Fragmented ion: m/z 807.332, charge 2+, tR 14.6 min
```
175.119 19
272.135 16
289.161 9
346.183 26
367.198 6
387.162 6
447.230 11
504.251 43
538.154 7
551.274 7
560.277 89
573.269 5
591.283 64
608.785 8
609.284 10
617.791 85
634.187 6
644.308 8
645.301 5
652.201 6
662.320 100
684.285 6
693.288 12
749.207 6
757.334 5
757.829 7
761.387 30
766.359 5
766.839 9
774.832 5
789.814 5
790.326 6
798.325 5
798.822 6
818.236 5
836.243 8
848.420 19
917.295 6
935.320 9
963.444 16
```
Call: NGGC[Trioxidation]DRDSVASGTGNR (90%)
Monoisotopic mass: 1612.6496 Da; Intensity explained: 90%; Backbone bonds with an ion: 13 of 15; Protein match: Uncharacterized protein (AXG93_2193s1040, A0A176VRI4); Protein positions: 78-93
Fragment assignments: 175.12: y1 | 289.16: y2 | 346.18: y3 | 447.23: y4 | 504.25: y5 | 591.28: y6 | 662.32: y7 | 761.39: y8 | 848.42: y9 | 963.44: y10 | 560.28: y11^2 | 617.79: y12^2 | 693.29: y13^2 | 272.14: y2-17 | 573.27: y6-18 | 644.31: y7-18 | 551.27: y11-18^2 | 608.79: y12-18^2 | 684.29: y13-18^2 | 634.19: b6-17 | 749.21: b7-17 | 836.24: b8-17 | 935.32: b9-17 | 798.33: prec-18^2 | 798.82: prec-17^2 | 387.16: int DRD | 538.15: int C[Trioxidation]DRD | 609.28: y12-18^2 iso1

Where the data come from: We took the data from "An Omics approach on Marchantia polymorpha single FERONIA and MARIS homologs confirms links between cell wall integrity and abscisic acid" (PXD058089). In terms of species, the sample is from Marchantia polymorpha. Conditions of this sample: run type: fraction series; material: thallus with rhizoids; pooled conditions: Tak-1, Tak-2, Mpfer-1, Mpmri-1; extract: strong cation exchange fractionation; fraction: SCX fraction 5. The proteins underwent trypsin digestion. Spectra were recorded on Q Exactive Plus using HCD fragmentation.